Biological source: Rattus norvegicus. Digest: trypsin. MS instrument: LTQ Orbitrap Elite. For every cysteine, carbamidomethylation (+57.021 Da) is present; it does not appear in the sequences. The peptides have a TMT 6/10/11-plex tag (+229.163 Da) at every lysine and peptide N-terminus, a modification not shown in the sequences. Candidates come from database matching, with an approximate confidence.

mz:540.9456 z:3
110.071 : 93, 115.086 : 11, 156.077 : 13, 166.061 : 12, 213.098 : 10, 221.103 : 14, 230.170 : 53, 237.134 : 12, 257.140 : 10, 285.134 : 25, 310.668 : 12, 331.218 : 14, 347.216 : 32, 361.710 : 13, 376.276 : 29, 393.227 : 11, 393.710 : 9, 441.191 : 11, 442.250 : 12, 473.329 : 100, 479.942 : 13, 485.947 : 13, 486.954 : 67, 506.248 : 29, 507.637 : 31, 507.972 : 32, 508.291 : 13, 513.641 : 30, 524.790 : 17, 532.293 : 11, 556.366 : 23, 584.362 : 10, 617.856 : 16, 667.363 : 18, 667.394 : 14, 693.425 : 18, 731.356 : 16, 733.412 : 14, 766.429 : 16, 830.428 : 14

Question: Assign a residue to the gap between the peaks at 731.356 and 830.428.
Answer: The gap equals 99.072 and corresponds to valine (V), which has a residue mass of 99.068.

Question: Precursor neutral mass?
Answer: Neutral mass: 1619.815 Da; formula: (m/z − 1.00728) × 3.

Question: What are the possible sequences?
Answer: EM[+15.9949]PQVHT[+79.9663]PK, confident, 99%

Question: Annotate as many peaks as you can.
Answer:
- y1, 376.276
- y2, 473.329
- b2, 506.248
- b4, 731.356
- b5, 830.428
- y3-H3PO4, 556.366
- y4-H3PO4, 693.425
- y4-H3PO4++, 347.216
- b2-CH4SO, 442.250
- b4-CH4SO, 667.363
- b5-CH4SO, 766.429
- a1, 331.218
- prec-H3PO4+++, 508.291
- internal VH, 237.134
- H immonium, 110.071
- intact tag, 230.170

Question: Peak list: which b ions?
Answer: b2, b4 and b5.

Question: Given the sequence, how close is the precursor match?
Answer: By calculation the m/z is 540.9456, which means an error of +0.1 ppm.

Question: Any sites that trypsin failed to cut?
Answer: None present.